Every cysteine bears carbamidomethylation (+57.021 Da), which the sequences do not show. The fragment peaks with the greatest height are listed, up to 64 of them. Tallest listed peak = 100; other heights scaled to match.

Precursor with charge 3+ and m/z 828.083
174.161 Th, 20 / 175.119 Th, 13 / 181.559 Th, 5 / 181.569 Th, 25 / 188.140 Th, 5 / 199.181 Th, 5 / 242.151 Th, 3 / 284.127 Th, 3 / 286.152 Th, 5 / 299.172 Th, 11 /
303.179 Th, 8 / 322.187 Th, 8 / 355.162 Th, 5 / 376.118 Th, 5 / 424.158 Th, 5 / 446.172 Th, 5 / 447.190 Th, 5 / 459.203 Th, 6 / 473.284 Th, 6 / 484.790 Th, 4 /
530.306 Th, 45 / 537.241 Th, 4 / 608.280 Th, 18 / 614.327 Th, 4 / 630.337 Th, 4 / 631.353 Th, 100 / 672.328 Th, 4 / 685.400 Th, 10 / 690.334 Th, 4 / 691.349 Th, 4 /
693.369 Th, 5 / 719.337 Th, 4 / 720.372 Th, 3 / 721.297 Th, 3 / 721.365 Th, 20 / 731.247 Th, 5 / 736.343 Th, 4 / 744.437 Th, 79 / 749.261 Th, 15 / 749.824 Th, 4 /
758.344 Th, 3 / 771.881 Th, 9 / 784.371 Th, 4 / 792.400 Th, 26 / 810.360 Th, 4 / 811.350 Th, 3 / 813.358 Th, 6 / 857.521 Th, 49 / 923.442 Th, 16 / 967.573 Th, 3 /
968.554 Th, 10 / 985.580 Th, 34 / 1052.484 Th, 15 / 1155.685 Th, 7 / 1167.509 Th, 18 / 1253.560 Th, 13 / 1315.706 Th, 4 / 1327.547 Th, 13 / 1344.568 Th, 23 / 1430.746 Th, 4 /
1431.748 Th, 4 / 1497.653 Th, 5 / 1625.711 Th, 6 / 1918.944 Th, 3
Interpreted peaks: 175.119 y1 +R | 303.179 y2 +Q | 473.284 y3 +K(+42.01) | 530.306 y4 +G | 631.353 y5 +T | 744.437 y6 +I | 857.521 y7 +L | 985.580 y8 +Q | 1155.685 y9 +K(+42.01) | 1315.706 y10 +C | 1430.746 y11 +D | 322.187 b3 +AIH | 608.280 b6 +NGD | 721.365 b7 +I | 792.400 b8 +A | 923.442 b9 +M | 1052.484 b10 +E | 1167.509 b11 +D | 1327.547 b12 +C | 1497.653 b13 +K(+42.01) | 1625.711 b14 +Q | 813.358 b14^2 | 286.152 y2-17 | 614.327 y5-17 | 967.573 y8-18 | 968.554 y8-17 | 771.881 y12-17^2 | 693.369 a7 | 242.151 int QL | 299.172 int K(+42.01)Q | 376.118 int MED | 424.158 int HNGD | 446.172 int DCK(+42.01) | 459.203 int CK(+42.01)Q | 1431.748 y11 13C
ID: AIHNGDIAMEDCK(+42.01)QLITGK(+42.01)QR
Conf.: high
Mods: acetylation on K13 and acetylation on K19 | Elemental formula: C103H172N32O35S2 | Calculated monoisotopic mass: 2481.2104 Da | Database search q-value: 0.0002 | From protein: (R,R)-butanediol dehydrogenase (BDH1, P39714) | Neutral mass: 2481.227 Da

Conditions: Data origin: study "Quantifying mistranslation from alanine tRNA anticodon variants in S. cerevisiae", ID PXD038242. Sample: Saccharomyces cerevisiae. The sample: material: cells; medium: medium lacking leucine and uracil. Digestion of the proteins employed trypsin. Acquired on Orbitrap Eclipse with HCD.